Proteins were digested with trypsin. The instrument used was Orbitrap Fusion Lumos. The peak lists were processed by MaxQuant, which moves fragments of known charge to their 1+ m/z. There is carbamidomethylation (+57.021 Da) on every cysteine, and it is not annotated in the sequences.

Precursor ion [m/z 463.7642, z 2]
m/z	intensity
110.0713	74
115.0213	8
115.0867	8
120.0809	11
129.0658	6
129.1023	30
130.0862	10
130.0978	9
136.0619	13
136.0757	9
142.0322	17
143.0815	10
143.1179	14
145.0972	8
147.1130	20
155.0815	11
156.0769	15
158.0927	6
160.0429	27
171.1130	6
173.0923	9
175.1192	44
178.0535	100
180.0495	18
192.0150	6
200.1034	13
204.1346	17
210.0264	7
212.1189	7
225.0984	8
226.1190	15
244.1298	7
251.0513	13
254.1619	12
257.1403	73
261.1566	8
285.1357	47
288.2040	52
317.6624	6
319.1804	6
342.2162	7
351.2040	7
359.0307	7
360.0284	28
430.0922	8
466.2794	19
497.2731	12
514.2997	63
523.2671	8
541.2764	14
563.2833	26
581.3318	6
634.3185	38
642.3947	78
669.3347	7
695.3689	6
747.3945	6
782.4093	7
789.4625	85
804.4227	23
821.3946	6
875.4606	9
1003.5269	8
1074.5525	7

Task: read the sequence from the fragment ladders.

Since the precursor at m/z 463.7642 has charge 2+, its neutral mass is 925.514 Da.

From the C-terminus, the y series, with water plus one proton (19.018) as its origin:
y1 175.1192: +156.1014 = R
y2 288.2040: +113.0848 = L/I
y4 514.2997: +226.0957 = a gap, perhaps E + P
y5 642.3947: +128.0950 = K
y6 789.4625: +147.0678 = F
Going from the last y ion to the whole peptide (MH+): 137.06 = H

These steps get as far as HFK[226.0957 Da]LR, leaving the gaps open. Leu and Ile weigh the same, so both are written L.

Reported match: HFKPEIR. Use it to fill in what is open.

226.0957 Da is PE, whose residues add up to 226.095.
Total: 925.513 Da calculated, 925.514 Da from the precursor.

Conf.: 0.98
Peak annotations:
y_6	789.4625
y_5	642.3947
imm H	110.0713
a_2	257.1403
y_4	514.2997
y_2	288.2040
b_2	285.1357
y_1	175.1192
y_4-NH3	497.2731
imm F	120.0809
y_1-NH3	158.0927